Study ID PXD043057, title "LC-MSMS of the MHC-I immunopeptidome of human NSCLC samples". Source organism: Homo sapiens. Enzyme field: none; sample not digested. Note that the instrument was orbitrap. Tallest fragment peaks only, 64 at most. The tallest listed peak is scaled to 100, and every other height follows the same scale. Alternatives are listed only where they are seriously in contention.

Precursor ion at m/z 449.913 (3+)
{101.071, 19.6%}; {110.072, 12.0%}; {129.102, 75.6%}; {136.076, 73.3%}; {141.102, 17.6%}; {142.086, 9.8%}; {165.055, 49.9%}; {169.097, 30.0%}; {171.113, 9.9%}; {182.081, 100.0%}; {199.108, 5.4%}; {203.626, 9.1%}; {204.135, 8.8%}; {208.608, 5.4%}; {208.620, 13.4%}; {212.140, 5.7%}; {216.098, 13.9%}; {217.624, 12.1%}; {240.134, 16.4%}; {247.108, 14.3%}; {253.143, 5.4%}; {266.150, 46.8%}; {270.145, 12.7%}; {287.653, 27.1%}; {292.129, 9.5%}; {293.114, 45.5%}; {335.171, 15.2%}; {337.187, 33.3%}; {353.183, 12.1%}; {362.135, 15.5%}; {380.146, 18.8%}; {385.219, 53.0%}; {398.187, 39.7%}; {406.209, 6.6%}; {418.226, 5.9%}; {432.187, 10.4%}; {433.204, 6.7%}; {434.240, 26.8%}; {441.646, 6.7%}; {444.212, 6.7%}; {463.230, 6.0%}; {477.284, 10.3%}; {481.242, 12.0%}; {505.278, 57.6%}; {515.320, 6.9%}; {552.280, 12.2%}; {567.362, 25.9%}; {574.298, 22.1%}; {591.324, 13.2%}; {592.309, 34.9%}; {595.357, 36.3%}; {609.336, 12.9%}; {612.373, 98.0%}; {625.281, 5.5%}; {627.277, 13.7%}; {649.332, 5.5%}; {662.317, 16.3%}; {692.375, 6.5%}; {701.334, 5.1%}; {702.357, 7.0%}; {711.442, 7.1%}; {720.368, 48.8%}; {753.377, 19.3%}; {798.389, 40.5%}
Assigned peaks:
m/z 182.081: y1 +Y
m/z 625.281: y5
m/z 753.377: y6 +K
m/z 385.219: b3 +REV
m/z 595.357: b5 +PL
m/z 293.114: y2-H2O
m/z 567.362: a5
m/z 444.212: DAKE internal
m/z 136.076: immonium Y
Peptide matches:
1) REVPLKDAKEY (prob. 90%)
Mods: none | Chemical formula: C60H98N16O19 | Bonds covered: 4 of 10 | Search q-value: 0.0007 | Protein: Ras-related protein Rab-31 (RAB31, Q13636) | Neutral mass: 1346.717 Da | Residues the ladder does not order: R1-V3, P4-L5, D7-E10